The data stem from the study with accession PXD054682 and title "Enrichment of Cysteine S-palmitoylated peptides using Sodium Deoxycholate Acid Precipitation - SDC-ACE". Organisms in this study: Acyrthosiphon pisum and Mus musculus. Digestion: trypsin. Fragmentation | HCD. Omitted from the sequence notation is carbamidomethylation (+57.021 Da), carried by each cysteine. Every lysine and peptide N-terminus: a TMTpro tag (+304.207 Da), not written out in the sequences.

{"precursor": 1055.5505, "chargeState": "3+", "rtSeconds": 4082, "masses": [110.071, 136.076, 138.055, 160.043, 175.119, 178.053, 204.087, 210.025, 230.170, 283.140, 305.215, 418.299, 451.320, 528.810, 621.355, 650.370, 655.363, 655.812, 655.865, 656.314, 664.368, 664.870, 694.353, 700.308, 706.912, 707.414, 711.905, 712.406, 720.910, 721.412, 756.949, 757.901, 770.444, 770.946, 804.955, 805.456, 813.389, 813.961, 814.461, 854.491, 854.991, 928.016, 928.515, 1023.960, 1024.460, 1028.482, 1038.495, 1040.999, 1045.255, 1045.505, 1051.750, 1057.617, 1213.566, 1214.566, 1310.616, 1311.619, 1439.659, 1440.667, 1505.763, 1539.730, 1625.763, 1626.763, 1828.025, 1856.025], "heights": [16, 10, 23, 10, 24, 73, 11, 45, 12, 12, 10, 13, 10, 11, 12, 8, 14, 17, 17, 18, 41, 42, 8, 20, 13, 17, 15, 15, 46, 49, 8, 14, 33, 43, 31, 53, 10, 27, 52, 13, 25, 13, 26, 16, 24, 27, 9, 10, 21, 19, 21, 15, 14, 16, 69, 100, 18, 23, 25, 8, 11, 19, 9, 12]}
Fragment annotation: 175.119 is y1 +R | 700.308 is y5 | 813.389 is y6 +I | 1028.482 is y9 +GGT | 1213.566 is y11 +GQ | 1310.616 is y12 +P | 655.812 is y12^2 | 1439.659 is y13 +E | 1625.763 is y15 +SV | 418.299 is b1 +L | 528.810 is b7^2 | 664.368 is b10^2 +PSS | 720.910 is b11^2 +L | 770.444 is b12^2 +V | 813.961 is b13^2 +S | 928.016 is b15^2 +VE | 655.363 is b10-18^2 | 711.905 is b11-18^2 | 804.955 is b13-18^2 | 283.140 is GQP internal | 136.076 is imm Y | 305.215 is whole tag | 655.865 is b10-18^2 M+1 | 656.314 is y12^2 M+1 | 664.870 is b10^2 M+1 | 712.406 is b11-18^2 M+1 | 721.412 is b11^2 M+1 | 770.946 is b12^2 M+1 | 805.456 is b13-18^2 M+1 | 814.461 is b13^2 M+1 | 928.515 is b15^2 M+1 | 1214.566 is y11 M+1 | 1311.619 is y12 M+1 | 1440.667 is y13 M+1 | 1626.763 is y15 M+1
Assignment: LRPAEGQPSSLVSVEPGQGGTITTCYR (secure, 99%)
Elemental formula: C129[13C]7H223N37[15N]2O45S
Theoretical neutral mass: 3163.6257 Da
Precursor mass error: +1.3 ppm
Explained intensity: 66%
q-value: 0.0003